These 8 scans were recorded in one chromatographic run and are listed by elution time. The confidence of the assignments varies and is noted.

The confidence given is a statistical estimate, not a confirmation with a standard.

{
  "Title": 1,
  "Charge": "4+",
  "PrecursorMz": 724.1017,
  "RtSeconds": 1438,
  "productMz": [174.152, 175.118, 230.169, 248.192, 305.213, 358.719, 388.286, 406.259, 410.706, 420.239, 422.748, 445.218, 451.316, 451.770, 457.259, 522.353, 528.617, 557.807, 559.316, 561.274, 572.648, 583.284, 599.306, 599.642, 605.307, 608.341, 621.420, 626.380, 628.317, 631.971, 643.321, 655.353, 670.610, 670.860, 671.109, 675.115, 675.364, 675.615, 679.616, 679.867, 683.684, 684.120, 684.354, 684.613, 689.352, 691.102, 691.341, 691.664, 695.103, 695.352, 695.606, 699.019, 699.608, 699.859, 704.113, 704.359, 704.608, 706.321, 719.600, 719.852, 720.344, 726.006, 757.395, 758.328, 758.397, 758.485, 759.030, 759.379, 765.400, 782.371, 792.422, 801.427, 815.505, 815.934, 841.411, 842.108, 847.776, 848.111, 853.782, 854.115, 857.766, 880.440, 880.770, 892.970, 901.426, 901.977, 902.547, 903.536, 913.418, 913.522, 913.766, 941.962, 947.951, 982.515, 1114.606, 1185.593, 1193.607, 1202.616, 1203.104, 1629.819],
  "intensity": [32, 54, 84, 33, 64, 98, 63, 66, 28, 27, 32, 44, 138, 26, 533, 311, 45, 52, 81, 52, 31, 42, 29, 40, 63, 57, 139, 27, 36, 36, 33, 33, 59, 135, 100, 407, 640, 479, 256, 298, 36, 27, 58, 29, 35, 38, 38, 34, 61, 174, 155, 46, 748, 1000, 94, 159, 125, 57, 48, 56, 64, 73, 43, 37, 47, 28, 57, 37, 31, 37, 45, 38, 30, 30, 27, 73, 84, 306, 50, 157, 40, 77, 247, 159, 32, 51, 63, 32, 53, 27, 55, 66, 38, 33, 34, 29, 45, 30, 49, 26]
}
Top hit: [+304.2071]-TPGRQS[+79.9663]PGPGHRS[+79.9663]PDSGHVAK[+304.2071]
Confidence in the match: almost certain
Next best: n/a
Assignments: 699.859 (precursor-H3PO4(4+) isotope), 699.608 (precursor-H3PO4(4+)), 457.259 (b6-H3PO4(2+)), 522.353 (y2), 679.867 (b11-H3PO4(2+)), 892.970 (y15-H3PO4(2+)), 621.420 (y3), 451.316 (y1), 358.719 (b4(2+)), 406.259 (b1), 941.962 (y15(2+)), 720.344 (b11-NH3(2+)), 305.213 (tag ion), 719.852 (precursor-NH3(4+)), 557.807 (y8(2+)), 719.600 (precursor-H2O(4+)), 583.284 (b8(2+)), 758.328 (b18(3+)), 1114.606 (y8), 422.748 (b5(2+)), 815.934 (y13-H3PO4(2+)), 815.505 (y5), 758.485 (y4), 913.522 (b6-H3PO4), 841.411 (b13-H3PO4(2+)), 451.770 (y6(2+))

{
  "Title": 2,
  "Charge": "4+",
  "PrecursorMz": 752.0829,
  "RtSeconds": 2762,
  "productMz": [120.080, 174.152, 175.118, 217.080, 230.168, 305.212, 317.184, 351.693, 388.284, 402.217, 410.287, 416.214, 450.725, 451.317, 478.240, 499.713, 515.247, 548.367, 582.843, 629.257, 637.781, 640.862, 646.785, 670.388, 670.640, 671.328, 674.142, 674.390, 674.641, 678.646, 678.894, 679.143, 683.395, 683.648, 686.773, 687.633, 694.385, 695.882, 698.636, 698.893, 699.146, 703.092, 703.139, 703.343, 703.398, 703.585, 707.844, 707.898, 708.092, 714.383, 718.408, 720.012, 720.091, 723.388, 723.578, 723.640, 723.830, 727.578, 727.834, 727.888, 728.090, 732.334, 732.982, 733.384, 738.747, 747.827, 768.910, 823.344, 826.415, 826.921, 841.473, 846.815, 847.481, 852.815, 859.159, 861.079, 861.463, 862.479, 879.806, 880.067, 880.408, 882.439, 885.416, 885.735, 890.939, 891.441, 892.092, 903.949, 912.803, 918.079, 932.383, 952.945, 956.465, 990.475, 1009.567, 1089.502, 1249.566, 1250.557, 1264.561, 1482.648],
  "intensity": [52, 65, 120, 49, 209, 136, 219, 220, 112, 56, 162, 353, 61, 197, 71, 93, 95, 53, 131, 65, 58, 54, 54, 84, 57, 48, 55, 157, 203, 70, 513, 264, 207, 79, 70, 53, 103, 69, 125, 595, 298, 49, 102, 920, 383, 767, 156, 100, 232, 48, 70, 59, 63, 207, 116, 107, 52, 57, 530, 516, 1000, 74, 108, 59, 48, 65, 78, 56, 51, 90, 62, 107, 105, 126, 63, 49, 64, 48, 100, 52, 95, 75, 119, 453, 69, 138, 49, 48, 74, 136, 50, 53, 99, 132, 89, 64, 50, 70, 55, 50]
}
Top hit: [+304.2071]-RGDS[+79.9663]ES[+79.9663]EEDEQDSEEVRLK[+304.2071]
Confidence in the match: highly likely
Next best: n/a
Assignments: 416.214 (b5-H3PO4(2+)), 351.693 (b4-H3PO4(2+)), 317.184 (b3(2+)), 451.317 (y1), 410.287 (y4(2+)), 891.441 (y12(2+) isotope), 305.212 (tag ion), 582.843 (y7(2+)), 499.713 (b6-H3PO4(2+)), 826.921 (y11(2+) isotope), 768.910 (y10(2+)), 882.439 (y12-NH3(2+)), 912.803 (b12-NH3(2+)), 890.939 (y12(2+)), 695.882 (y9-NH3(2+)), 747.827 (precursor-NH3(4+)), 727.578 (precursor-H3PO4(4+)), 826.415 (y11(2+))

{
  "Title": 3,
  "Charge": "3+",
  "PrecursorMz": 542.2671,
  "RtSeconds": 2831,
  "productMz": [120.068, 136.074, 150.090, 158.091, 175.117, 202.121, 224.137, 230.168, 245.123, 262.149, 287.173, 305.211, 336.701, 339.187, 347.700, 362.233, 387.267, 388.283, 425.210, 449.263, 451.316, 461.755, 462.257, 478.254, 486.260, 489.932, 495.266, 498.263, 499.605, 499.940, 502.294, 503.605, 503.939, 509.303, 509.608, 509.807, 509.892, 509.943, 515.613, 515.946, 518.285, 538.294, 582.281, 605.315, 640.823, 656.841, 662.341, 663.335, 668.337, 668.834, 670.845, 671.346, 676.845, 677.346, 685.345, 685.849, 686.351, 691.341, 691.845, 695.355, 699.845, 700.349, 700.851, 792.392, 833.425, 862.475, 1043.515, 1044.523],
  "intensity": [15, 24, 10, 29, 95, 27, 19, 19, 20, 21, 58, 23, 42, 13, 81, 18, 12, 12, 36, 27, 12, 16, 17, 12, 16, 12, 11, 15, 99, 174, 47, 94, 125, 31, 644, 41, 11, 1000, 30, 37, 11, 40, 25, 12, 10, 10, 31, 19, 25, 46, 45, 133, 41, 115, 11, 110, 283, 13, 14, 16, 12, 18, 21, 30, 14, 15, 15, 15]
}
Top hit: [+304.2071]-GSS[+79.9663]SLDRLYSR
Confidence in the match: about even
Next best: [+304.2071]-GSSS[+79.9663]LDRLYSR (about even)
Assignments for the first candidate: 509.943 (precursor-H3PO4(3+) isotope), 509.608 (precursor-H3PO4(3+)), 175.117 (y1), 347.700 (y5(2+)), 538.294 (y4), 425.210 (y3), 792.392 (y6-NH3), 158.091 (y1-NH3), 449.263 (b2), 136.074 (Y immonium), 305.211 (tag ion), 262.149 (y2), 245.123 (y2-NH3), 362.233 (b1), 462.257 (y7(2+) isotope), 461.755 (y7(2+)), 833.425 (b6-H3PO4), 339.187 (y5-NH3(2+)), 605.315 (b4-H3PO4), 518.285 (b3-H3PO4), 495.266 (b7-H3PO4(2+))

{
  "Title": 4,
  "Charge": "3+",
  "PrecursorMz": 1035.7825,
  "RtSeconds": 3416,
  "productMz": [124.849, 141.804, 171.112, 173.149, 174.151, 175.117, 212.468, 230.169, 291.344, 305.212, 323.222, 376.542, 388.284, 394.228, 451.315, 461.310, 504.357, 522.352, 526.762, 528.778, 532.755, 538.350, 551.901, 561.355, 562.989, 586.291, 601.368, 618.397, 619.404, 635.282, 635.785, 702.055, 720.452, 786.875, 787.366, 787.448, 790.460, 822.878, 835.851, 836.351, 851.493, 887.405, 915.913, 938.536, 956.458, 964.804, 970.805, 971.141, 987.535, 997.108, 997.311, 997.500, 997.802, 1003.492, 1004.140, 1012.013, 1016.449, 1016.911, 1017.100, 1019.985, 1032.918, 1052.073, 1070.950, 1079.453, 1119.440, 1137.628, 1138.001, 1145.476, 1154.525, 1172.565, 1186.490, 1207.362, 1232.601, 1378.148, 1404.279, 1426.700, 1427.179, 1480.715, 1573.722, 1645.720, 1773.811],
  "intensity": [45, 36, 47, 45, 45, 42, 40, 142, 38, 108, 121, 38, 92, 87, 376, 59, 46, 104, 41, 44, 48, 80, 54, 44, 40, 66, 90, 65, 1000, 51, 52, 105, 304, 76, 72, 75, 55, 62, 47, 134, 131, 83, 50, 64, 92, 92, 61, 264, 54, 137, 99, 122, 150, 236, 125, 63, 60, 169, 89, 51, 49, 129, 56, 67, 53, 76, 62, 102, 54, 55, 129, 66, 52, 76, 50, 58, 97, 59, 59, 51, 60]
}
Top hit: [+304.2071]-RAS[+79.9663]WAS[+79.9663]ENGETDAEGTQMTPAK[+304.2071]
Confidence in the match: more likely than not
Next best: [+304.2071]-RAS[+79.9663]WASENGET[+79.9663]DAEGTQMTPAK[+304.2071] (less likely)
Assignments for the first candidate: 619.404 (y3), 451.315 (y1), 720.452 (y4), 851.493 (y5), 305.212 (tag ion), 522.352 (y2), 956.458 (b5), 601.368 (b3-H3PO4), 394.228 (b4-H3PO4(2+)), 787.448 (b4-H3PO4), 461.310 (b1), 1154.525 (b7-H3PO4), 835.851 (b12-H3PO4(2+)), 504.357 (a2)

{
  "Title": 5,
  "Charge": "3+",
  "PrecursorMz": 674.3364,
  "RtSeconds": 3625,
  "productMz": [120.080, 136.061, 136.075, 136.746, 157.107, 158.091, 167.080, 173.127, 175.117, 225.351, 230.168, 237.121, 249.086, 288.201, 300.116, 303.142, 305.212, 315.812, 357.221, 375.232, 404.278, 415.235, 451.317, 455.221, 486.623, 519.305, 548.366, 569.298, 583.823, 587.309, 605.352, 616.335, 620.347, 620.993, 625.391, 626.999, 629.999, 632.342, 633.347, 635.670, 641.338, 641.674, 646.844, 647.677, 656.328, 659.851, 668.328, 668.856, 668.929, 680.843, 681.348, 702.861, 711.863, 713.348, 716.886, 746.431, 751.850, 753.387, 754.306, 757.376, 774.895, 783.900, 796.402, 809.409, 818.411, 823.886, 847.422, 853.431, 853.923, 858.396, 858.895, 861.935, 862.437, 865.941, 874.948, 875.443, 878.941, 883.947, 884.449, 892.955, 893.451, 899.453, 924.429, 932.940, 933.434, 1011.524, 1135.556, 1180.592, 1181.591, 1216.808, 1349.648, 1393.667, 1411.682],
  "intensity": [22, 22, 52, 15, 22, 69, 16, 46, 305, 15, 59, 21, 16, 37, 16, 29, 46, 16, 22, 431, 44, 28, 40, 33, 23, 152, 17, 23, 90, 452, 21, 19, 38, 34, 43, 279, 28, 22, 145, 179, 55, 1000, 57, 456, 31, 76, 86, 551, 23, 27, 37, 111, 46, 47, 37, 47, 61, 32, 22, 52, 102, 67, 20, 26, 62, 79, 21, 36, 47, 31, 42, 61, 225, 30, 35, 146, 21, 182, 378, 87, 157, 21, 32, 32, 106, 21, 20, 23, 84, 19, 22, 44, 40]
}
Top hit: [+304.2071]-VDNLTYRTS[+79.9663]PDSLR
Confidence in the match: almost certain
Next best: n/a
Assignments: 641.674 (precursor-H3PO4(3+)), 668.856 (b9-H3PO4(2+)), 587.309 (y5), 375.232 (y3), 175.117 (y1), 519.305 (b2), 633.347 (b3), 702.861 (y12-H3PO4(2+)), 774.895 (b11-H3PO4(2+)), 583.823 (b7(2+)), 668.328 (precursor-H2O(3+)), 823.886 (b11(2+)), 158.091 (y1-NH3), 818.411 (b12-H3PO4(2+)), 751.850 (y12(2+)), 136.075 (Y immonium), 757.376 (y7-H3PO4), 746.431 (b4), 305.212 (tag ion), 404.278 (b1), 858.895 (b12-H2O(2+) isotope), 288.201 (y2), 874.948 (b13-H3PO4(2+)), 656.328 (y6-H3PO4), 858.396 (b12-H2O(2+)), 569.298 (y5-H2O), 754.306 (y6), 157.107 (y1-H2O), 357.221 (y3-H2O), 605.352 (a3), 237.121 (y4-NH3(2+)), 300.116 (internal PDS)

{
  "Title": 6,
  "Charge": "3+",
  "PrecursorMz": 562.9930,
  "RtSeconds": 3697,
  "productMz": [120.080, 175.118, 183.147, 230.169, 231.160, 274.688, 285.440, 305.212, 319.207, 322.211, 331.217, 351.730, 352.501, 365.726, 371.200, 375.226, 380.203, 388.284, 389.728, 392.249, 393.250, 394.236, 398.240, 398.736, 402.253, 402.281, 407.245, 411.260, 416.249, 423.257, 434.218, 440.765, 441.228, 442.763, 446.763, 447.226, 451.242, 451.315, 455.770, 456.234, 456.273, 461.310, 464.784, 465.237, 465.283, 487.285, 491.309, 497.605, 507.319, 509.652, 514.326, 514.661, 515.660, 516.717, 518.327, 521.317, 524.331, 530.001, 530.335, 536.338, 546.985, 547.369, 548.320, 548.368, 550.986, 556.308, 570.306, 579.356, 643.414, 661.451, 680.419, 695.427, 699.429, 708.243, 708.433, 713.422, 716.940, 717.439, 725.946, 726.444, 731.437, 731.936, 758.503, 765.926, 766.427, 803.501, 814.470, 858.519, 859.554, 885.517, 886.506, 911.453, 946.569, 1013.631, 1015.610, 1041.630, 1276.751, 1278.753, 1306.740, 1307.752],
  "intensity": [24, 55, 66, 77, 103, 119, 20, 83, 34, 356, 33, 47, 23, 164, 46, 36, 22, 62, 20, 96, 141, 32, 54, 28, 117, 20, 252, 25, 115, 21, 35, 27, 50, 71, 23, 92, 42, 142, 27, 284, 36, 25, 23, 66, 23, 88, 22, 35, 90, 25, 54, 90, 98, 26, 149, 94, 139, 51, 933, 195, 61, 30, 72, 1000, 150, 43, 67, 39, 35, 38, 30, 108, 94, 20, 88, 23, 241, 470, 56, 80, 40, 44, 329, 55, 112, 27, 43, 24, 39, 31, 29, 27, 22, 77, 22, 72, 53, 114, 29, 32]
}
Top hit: [+304.2071]-RLS[+79.9663]STPLPK[+304.2071]
Confidence in the match: almost certain
Next best: n/a
Assignments: 548.368 (y2), 530.335 (precursor-H3PO4(3+)), 322.211 (b3-H3PO4(2+)), 758.503 (y4), 456.234 (b5-H2O(2+)), 365.726 (b4-H3PO4(2+)), 451.315 (y1), 274.688 (y2(2+)), 416.249 (b5-H3PO4(2+)), 231.160 (b1(2+)), 521.317 (b7-H3PO4(2+)), 305.212 (tag ion), 1041.630 (b7-H3PO4), 570.306 (b7(2+)), 465.237 (b5(2+)), 371.200 (b3(2+)), 859.554 (y5), 661.451 (y3), 643.414 (b3-H3PO4), 911.453 (b5-H2O), 461.310 (b1), 465.283 (y6-NH3(2+)), 1015.610 (y7-H3PO4)

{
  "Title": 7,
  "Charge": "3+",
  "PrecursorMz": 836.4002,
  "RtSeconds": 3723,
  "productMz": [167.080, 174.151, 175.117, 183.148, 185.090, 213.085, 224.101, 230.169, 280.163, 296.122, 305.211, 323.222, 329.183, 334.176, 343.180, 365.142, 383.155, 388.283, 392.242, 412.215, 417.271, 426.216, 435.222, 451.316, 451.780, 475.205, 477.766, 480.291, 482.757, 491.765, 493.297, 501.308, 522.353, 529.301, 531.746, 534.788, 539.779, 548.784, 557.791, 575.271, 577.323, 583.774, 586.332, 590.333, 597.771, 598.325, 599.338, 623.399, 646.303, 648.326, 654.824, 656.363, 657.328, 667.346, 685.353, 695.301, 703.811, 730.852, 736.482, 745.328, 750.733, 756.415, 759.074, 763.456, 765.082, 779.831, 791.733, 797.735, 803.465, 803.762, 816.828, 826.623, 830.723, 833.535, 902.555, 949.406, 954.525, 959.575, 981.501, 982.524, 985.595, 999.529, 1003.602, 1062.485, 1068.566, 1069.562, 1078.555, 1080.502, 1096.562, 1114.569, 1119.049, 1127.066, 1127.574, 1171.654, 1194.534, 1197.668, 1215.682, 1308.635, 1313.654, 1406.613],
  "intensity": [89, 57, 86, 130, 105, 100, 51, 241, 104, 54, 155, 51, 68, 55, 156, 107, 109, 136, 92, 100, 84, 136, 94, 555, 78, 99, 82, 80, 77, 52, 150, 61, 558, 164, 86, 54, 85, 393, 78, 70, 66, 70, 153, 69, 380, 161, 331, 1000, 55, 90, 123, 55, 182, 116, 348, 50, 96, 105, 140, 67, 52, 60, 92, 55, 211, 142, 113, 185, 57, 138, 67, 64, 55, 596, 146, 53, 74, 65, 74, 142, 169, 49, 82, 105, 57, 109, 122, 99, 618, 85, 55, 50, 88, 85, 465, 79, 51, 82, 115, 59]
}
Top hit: [+304.2071]-SHSS[+79.9663]PSLNPDTS[+79.9663]PITAK[+304.2071]
Confidence in the match: about even
Next best: [+304.2071]-SHS[+79.9663]SPSLNPDTS[+79.9663]PITAK[+304.2071] (about even)
Assignments for the first candidate: 623.399 (y3), 1096.562 (b8-H3PO4), 833.535 (y5), 522.353 (y2), 451.316 (y1), 1194.534 (b8), 548.784 (b8-H3PO4(2+)), 597.771 (b8(2+)), 685.353 (b4-H3PO4), 657.328 (y9(2+)), 529.301 (b2), 598.325 (b3-H2O), 343.180 (b4-H3PO4(2+)), 305.211 (tag ion), 902.555 (y6-H3PO4), 982.524 (b7-H3PO4), 736.482 (y4), 654.824 (b10-H3PO4(2+)), 1313.654 (y9), 185.090 (internal PS), 1062.485 (b7-H2O), 412.215 (internal PSLN), 213.085 (internal PD), 475.205 (b6-H2O(2+)), 1080.502 (b7), 703.811 (b10(2+)), 435.222 (b6-H3PO4(2+)), 392.242 (b1), 648.326 (y9-H2O(2+)), 167.080 (internal PS-H2O), 531.746 (b7-H2O(2+)), 417.271 (y5(2+)), 1308.635 (b10-H3PO4), 1003.602 (y7-H3PO4), 451.780 (y6-H3PO4(2+)), 745.328 (b11-H2O(2+)), 501.308 (a2), 1406.613 (b10), 646.303 (b9(2+)), 830.723 (precursor-NH3(3+)), 949.406 (b6-H2O), 491.765 (b7-H3PO4(2+)), 1215.682 (y9-H3PO4), 695.301 (b10-NH3(2+))

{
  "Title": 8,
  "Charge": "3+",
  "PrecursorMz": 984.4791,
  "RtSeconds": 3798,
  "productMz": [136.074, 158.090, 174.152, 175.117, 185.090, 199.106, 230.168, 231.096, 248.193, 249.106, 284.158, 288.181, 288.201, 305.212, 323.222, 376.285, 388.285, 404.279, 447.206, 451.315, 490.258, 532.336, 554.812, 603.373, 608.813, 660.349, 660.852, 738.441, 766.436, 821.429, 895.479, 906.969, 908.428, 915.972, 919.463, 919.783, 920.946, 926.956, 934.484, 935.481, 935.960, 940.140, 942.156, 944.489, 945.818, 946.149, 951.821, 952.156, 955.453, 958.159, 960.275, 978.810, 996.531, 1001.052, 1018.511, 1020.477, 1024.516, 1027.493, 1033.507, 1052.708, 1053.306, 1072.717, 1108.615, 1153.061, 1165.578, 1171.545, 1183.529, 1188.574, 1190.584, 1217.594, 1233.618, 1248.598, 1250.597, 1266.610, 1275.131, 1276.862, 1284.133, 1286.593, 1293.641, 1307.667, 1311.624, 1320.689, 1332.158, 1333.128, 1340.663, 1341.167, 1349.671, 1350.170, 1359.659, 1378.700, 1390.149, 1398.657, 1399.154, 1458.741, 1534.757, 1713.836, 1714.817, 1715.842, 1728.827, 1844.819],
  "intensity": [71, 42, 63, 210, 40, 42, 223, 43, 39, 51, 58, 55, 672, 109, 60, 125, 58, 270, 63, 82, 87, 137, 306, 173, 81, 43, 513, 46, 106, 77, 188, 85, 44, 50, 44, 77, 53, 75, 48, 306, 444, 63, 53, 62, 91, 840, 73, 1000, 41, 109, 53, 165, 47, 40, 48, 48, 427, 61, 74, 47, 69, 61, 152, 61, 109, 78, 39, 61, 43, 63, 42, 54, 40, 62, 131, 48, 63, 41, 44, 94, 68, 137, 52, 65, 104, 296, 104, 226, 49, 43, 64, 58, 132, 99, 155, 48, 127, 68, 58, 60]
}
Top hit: [+304.2071]-VQAYEEPSVASS[+79.9663]PNGK[+304.2071]ESDLR
Confidence in the match: more likely than not
Next best: [+304.2071]-VQAYEEPSVAS[+79.9663]SPNGK[+304.2071]ESDLR (less likely)
Assignments for the first candidate: 288.201 (y2), 1024.516 (b6), 554.812 (y7(2+)), 404.279 (b1), 175.117 (y1), 895.479 (b5), 603.373 (b3), 978.810 (precursor-NH3(3+)), 1534.757 (b12-H3PO4), 1108.615 (y7), 532.336 (b2), 376.285 (a1), 305.212 (tag ion), 766.436 (b4), 1307.667 (b9), 490.258 (y4), 951.821 (precursor-H3PO4(3+)), 136.074 (Y immonium), 1266.610 (b18-NH3(2+)), 284.158 (internal PSV), 1020.477 (y16-NH3(2+)), 738.441 (a4), 1190.584 (b8-H2O), 1378.700 (b10), 158.090 (y1-NH3), 955.453 (y15-H2O(2+))

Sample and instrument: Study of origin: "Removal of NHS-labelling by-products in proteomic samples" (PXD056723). Species in the dataset: Homo sapiens and Bos taurus. The study develops a post-labelling treatment to reverse over-labelling of serine, threonine and tyrosine residues by NHS-ester isobaric (TMT) reagents, aiming to improve identification and quantitation. A BSA/casein digest was treated with methanol, ammonium hydroxide, hydroxylamine or methylamine, and TMTpro-labelled Expi293 human cell peptides were quenched with Tris, hydroxylamine or methylamine, then pooled and phospho-enriched to test compatibility with phosphopeptides. Tryptic digests labelled with TMTpro, quenched/treated with Tris, hydroxylamine or methylamine (or methanol, ammonium hydroxide for protein mix, 3 h); channels pooled and phosphopeptides enriched with magnetic Zr IMAC beads; LC-MS/MS on Orbitrap Ascend. Conditions of this sample: strain: Expi293; material: cell line tryptic peptides; treatment: pooled quench conditions; extract: phosphopeptide enriched (Zr IMAC); pooled channels: Tris, hydroxylamine, methylamine quench. The sample was digested using trypsin. Data were collected with HCD fragmentation on Orbitrap Ascend.